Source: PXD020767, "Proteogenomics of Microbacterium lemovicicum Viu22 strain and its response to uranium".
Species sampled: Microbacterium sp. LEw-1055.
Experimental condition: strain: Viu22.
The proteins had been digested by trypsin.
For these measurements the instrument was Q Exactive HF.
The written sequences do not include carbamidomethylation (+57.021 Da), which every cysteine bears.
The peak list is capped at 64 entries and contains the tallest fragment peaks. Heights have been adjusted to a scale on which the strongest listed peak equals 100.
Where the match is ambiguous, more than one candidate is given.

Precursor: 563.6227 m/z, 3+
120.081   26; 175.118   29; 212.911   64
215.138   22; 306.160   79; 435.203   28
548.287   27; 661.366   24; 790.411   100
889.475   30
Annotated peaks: 175.118 (y1); 215.138 (int(LT)); 306.160 (y2); 435.203 (y3); 548.287 (y4); 661.366 (y5); 790.411 (y6); 889.475 (y7)
Rank 1: DGLTGENLVELLEMR (99%)
PTMs: none; Formula: C71H121N19O26S; Monoisotopic mass: 1687.8451 Da; Mass error: +0.7 ppm; Explained intensity: 79%; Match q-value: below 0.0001; Precursor neutral mass: 1687.846 Da; Order taken from the database: D1-L8